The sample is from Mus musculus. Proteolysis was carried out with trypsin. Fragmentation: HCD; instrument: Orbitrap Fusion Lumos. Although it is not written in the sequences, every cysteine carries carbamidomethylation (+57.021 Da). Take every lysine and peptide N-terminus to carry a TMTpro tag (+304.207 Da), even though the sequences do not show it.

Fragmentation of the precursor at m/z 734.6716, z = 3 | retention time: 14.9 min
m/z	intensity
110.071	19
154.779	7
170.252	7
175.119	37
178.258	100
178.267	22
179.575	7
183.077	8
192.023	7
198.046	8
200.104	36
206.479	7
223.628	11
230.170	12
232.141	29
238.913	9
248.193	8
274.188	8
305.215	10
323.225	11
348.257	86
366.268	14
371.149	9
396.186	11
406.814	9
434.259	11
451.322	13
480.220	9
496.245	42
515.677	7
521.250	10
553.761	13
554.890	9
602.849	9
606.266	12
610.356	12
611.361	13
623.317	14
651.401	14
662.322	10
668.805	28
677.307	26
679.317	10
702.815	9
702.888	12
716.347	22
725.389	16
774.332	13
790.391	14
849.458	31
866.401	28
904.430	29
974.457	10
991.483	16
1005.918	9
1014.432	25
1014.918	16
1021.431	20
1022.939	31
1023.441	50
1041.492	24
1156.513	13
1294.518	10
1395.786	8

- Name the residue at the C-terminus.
  Arginine, symbol R.

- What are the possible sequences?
  TGCQDTEDTVESERDR
Confidence: very high

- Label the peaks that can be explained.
  y8++ at 496.245; y1+ at 175.119; y11++ at 668.805; b5+ at 866.401; y8+ at 991.483; b3+ at 623.317; y9++ at 553.761; y6++ at 396.186; y3++ at 223.628; tag ion at 305.215; y5+ at 662.322; y8-NH3+ at 974.457

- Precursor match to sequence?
  Calculated m/z 734.6682 implies an error of +4.7 ppm.

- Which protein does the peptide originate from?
  Leucine-rich repeat-containing protein 2 (Lrrc2, Q8VDB8), residues 322 to 337.

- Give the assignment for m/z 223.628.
  m/z 223.628 is y3++: the last 3 residues (RDR), charge 2+.